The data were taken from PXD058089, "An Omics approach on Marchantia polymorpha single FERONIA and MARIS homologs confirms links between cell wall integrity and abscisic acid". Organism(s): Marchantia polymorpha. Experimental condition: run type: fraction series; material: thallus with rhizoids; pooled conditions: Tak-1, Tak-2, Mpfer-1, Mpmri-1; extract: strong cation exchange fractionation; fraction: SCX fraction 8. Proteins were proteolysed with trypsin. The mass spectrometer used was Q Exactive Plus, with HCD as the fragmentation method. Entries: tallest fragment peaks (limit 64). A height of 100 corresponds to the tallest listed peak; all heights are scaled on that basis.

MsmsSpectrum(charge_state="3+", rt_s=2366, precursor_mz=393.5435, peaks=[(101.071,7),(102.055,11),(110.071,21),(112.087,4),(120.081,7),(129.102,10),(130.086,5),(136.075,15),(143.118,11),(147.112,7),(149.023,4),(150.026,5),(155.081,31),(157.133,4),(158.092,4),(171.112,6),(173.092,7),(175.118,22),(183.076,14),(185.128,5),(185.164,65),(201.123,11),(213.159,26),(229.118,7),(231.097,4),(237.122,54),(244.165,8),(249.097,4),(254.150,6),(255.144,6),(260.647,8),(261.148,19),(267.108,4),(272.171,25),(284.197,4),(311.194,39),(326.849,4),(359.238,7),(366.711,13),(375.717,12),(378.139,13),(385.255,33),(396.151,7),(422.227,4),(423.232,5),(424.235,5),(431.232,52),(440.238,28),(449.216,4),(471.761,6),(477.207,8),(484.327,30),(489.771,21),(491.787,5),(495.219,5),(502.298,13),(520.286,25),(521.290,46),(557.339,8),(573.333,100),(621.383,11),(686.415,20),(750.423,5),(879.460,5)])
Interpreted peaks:
ion	m/z
a1	102.055
immonium H	110.071
immonium R-NH3	112.087
y1-NH3	158.092
a2	173.092
y1	175.118
b2-H2O	183.076
y2-NH3	255.144
y2	272.171
y5++	311.194
y8+++	326.849
y6-H2O++	366.711
y6++	375.717
internal-EEH-H2O	378.139
y3	385.255
internal-EEH	396.151
y7-H2O++	431.232
y7++	440.238
y4	484.327
y8++	489.771
internal-VEEH	495.219
y5	621.383
y6	750.423
y7	879.460
Top hit: EAVEEHVLPR, probability 99%
Modifications: none
Formula: C51H83N15O17
Neutral mass: 1177.609 Da
Residues whose order the peaks leave open: E1-A2